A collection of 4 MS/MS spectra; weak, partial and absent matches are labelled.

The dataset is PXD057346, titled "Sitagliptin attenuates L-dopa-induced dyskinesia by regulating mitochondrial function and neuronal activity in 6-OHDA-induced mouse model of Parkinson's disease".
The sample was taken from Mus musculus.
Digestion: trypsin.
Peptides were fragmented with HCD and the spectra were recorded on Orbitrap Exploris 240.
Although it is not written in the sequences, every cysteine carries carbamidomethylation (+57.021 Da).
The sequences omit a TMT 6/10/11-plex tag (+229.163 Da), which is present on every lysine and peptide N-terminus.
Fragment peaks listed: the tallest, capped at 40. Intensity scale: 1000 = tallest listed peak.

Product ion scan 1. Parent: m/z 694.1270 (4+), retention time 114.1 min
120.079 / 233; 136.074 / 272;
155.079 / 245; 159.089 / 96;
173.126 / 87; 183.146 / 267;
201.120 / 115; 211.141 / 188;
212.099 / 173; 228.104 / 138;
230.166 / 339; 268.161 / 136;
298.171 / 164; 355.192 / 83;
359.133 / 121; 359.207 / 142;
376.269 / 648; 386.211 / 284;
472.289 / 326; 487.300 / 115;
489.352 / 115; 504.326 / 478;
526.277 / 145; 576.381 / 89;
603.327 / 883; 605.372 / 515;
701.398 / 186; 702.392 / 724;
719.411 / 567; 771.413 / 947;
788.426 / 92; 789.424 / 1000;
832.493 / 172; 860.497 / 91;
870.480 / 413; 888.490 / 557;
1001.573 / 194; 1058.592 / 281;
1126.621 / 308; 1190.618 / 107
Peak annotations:
376.27	y1+ +K
504.33	y2+ +Q
605.37	y3+ +T
719.41	y4+ +N
832.49	y5+ +L
1190.62	y8+ +PNM[Oxidation]
359.21	b1+ +E
472.29	b2+ +L
603.33	b3+ +M
702.39	b4+ +V
789.42	b5+ +S
888.49	b6+ +V
1001.57	b7+ +L
1058.59	b8+ +G
487.30	y2-NH3+
701.40	y4-H2O+
1126.62	y8-CH4SO+
771.41	b5-H2O+
870.48	b6-H2O+
860.50	a6+
155.08	internal GP
173.13	internal LS-CO
183.15	internal PL-CO
201.12	internal LS
211.14	internal PL
212.10	internal PN
268.16	internal LGP
298.17	internal PLS
355.19	internal GPLS
359.13	internal PNM[Oxidation]
526.28	internal PLSID
230.17	tag ion
Best hit: ELMVSVLGPLSIDPNM[Oxidation]LNTQK 99%
Modifications: oxidation on M16
Backbone bonds with an ion: 14 of 20
Residues the ladder does not order: P9-D13, P14-M16

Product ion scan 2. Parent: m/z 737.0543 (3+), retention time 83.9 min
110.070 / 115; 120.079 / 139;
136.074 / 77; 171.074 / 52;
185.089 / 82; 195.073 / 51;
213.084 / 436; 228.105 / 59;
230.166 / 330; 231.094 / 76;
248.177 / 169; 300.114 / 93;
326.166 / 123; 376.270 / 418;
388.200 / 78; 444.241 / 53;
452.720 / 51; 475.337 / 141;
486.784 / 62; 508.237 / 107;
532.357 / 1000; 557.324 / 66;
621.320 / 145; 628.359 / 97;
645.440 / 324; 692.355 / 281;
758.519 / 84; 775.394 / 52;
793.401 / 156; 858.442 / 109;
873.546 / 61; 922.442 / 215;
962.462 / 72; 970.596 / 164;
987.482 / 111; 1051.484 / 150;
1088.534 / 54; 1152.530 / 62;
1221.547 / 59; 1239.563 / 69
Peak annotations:
376.27	y1+ +K
475.34	y2+ +V
532.36	y3+ +G
645.44	y4+ +I
758.52	y5+ +L
873.55	y6+ +D
970.60	y7+ +P
508.24	b2+ +MM[Oxidation]
621.32	b3+ +L
692.36	b4+ +A
793.40	b5+ +T
922.44	b6+ +E
1051.48	b7+ +E
1152.53	b8+ +T
1239.56	b9+ +S
444.24	b2-CH4SO+
557.32	b3-CH4SO+
628.36	b4-CH4SO+
775.39	b5-H2O+
858.44	b6-CH4SO+
987.48	b7-CH4SO+
1088.53	b8-CH4SO+
1221.55	b9-H2O+
185.09	internal SP
213.08	internal PD
231.09	internal TE
300.11	internal SPD
326.17	internal PDL
230.17	tag ion
Best hit: MM[Oxidation]LATEETSPDLIGVK 60%; M[Oxidation]MLATEETSPDLIGVK 40%
Positional isomers that this scan does not fully resolve.

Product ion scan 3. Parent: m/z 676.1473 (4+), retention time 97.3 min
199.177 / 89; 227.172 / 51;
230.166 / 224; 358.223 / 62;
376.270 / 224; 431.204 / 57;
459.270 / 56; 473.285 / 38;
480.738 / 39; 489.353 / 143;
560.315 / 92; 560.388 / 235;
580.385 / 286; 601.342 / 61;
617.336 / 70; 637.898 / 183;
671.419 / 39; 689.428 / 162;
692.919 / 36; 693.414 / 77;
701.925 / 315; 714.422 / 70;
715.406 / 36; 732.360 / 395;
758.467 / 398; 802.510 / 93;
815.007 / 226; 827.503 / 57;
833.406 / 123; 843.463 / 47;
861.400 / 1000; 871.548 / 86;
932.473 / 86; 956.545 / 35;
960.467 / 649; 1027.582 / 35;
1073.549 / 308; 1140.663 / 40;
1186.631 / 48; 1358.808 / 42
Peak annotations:
376.27	y1+ +K
489.35	y2+ +I
560.39	y3+ +A
689.43	y4+ +E
802.51	y5+ +L
580.39	y6++ +K
637.90	y7++ +D
701.93	y8++ +Q
758.47	y9++ +I
815.01	y10++ +I
871.55	y11++ +L
358.22	b1+ +Q
459.27	b2+ +T
560.32	b3+ +T
617.34	b4+ +G
732.36	b5+ +D
861.40	b6+ +E
960.47	b7+ +V
1073.55	b8+ +L
1186.63	b9+ +I
671.42	y4-H2O+
692.92	y8-H2O++
693.41	y8-NH3++
833.41	a6+
932.47	a7+
199.18	internal LI-CO
227.17	internal LI
473.29	internal DK
601.34	internal QDK
714.42	internal IQDK
715.41	internal DKLE
230.17	tag ion
Best hit: QTTGDEVLIIQDKLEAIK 99%
Modifications: only the fixed ones
Backbone bonds with an ion: 17 of 17
Residues the ladder does not order: none

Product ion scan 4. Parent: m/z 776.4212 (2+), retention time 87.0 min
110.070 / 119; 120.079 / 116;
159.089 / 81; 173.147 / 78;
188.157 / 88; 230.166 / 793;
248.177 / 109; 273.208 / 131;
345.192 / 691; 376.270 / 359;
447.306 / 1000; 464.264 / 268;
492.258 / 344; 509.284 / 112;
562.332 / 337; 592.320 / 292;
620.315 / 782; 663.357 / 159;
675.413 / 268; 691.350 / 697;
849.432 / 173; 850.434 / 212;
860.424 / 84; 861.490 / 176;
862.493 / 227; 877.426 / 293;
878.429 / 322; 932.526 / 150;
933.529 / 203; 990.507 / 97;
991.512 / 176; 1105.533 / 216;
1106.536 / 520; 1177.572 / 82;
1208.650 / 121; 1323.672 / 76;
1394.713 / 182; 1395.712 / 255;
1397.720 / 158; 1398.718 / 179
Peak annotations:
376.27	y1+ +K
447.31	y2+ +A
562.33	y3+ +D
675.41	y4+ +L
861.49	y5+ +W
932.53	y6+ +A
345.19	b1+ +D
492.26	b2+ +F
620.32	b3+ +Q
691.35	b4+ +A
877.43	b5+ +W
990.51	b6+ +L
1105.53	b7+ +D
464.26	a2+
592.32	a3+
663.36	a4+
849.43	a5+
120.08	imm(F)
159.09	imm(W)
230.17	tag ion
878.43	b5+ isotope
Best hit: DFQAWLDAK 99%
Modifications: only the fixed ones
Backbone bonds with an ion: 8 of 8
Residues the ladder does not order: none